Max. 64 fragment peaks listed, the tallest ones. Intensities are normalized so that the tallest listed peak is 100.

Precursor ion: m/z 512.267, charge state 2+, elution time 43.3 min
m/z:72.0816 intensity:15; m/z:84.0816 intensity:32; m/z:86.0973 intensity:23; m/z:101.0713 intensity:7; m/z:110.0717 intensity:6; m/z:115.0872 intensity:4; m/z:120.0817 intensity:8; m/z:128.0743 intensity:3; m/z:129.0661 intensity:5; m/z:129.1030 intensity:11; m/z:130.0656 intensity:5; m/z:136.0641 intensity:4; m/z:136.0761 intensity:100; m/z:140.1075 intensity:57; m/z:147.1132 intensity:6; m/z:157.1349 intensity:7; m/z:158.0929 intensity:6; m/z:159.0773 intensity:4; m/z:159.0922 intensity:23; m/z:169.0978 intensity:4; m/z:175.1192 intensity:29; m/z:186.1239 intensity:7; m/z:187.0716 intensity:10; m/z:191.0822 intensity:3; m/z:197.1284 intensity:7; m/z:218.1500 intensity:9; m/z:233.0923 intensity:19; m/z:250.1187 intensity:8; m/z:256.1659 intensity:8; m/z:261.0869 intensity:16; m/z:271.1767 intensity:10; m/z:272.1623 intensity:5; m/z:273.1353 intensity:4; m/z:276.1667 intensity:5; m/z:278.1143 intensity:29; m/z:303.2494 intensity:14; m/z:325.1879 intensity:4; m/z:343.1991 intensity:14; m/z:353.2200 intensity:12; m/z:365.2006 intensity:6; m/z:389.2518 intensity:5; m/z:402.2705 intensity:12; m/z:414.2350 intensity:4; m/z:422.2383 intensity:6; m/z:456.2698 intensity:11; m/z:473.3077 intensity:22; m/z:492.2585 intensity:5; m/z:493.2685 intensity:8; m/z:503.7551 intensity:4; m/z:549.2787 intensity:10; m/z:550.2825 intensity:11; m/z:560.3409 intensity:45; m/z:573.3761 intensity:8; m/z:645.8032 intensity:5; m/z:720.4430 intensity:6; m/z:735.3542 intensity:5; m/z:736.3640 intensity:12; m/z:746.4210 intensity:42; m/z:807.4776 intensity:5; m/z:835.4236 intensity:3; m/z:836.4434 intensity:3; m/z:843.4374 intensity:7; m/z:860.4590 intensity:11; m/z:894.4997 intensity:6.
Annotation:
  147.1132 y1
  218.1500 y2
  402.2705 y3
  473.3077 y4
  560.3409 y5
  746.4210 y6
  860.4590 y7
  278.1143 b2
  129.1030 y1-H2O
  272.1623 y5-NH3(2+)
  365.2006 y6-NH3(2+)
  843.4374 y7-NH3
  261.0869 b2-NH3
  250.1187 a2
  503.7551 precursor-NH3(2+)
  159.0773 SA internal
  256.1659 AK(+56.03) internal
  325.1879 SAK(+56.03)-H2O internal
  343.1991 SAK(+56.03) internal
  414.2350 SAK(+56.03)A internal
  84.0816 Imm-K-NH3
  136.0761 Imm-Y
  159.0922 Imm-W
Rank 1: YNWSAK(+56.03)AK (90%)
Formula: C48H70N12O13 | Calculated mass: 1022.5185 Da | Matched intensity: 52% | Backbone bonds with an ion: 7 of 7 | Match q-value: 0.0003 | Residues the ladder does not order: none

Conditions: Sample source (organism): Homo sapiens. Sample conditions: strain: U2OS; material: cells (histone gel bands from total extract). The protein sample was treated with trypsin for digestion. Tandem mass spectra were obtained on Q Exactive HF by means of HCD fragmentation.